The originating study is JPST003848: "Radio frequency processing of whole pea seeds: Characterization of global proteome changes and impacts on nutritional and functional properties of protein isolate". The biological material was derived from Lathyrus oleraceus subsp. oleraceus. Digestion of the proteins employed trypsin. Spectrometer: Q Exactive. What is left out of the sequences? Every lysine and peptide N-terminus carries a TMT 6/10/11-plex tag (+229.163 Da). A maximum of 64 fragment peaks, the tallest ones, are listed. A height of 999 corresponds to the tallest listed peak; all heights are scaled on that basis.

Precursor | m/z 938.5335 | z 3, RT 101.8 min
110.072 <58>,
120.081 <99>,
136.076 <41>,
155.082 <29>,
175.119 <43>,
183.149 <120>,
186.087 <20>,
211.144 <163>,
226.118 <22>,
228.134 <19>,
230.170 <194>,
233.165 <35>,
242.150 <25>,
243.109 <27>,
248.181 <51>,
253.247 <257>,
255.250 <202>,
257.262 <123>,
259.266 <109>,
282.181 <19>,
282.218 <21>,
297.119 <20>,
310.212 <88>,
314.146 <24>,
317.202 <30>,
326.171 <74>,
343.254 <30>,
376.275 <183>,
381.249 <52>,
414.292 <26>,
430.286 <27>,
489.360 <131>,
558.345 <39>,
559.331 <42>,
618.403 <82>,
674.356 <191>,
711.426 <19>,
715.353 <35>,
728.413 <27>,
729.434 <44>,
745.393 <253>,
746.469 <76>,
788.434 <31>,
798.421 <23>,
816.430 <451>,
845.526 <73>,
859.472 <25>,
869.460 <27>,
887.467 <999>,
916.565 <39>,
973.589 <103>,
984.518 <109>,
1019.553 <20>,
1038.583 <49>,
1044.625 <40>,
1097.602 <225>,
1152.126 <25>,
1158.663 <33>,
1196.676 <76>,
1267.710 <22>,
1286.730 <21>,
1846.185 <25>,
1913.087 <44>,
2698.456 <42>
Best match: SLEDAAAPLVAFLQNAGAVQELK (99%)
Chemical formula: C121[13C]8H211N29[15N]2O38
Precursor error: +1.6 ppm
Explained intensity: 73%
Backbone bonds with an ion: 20 of 22
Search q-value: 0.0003
Measured neutral mass: 2812.579 Da
Order taken from the database: F12-L13, V19-Q20
Peaks accounted for:
120.08: immonium F
183.15: internal PL-CO
186.09: internal NA
211.14: internal PL
228.13: internal VQ
230.17: cleaved tag
242.15: internal LQ
243.11: internal QN
282.18: internal APL
310.21: internal PLV
314.15: internal QNA
317.20: b1+
376.28: y1+
381.25: internal APLV
430.29: b2+
489.36: y2+
559.33: b3+
618.40: y3+
674.36: b4+
729.43: y4-NH3+
745.39: b5+
788.43: a6+
798.42: b6-H2O+
816.43: b6+
845.53: y5+
859.47: a7+
869.46: b7-H2O+
887.47: b7+
916.57: y6+
973.59: y7+
984.52: b8+
1044.63: y8+
1097.60: b9+
1158.66: y9+
1196.68: b10+
1267.71: b11+
1286.73: y10+